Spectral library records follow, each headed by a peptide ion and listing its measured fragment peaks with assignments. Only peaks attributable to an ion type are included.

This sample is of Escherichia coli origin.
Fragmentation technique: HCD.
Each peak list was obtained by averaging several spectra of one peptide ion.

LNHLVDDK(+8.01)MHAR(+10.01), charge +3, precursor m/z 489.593
* 110.071; 100 imm(H)
* 185.127; 31 y1
* 197.115; 9 y3^2
* 256.164; 17 y2
* 330.689; 5 y5^2
* 347.182; 6 b3-H2O
* 348.166; 17 b3-NH3
* 365.192; 16 b3
* 393.222; 33 y3
* 524.263; 35 y4
* 660.372; 11 y5
* 890.426; 9 y7
* 989.493; 7 y8
Estimated confidence: 99%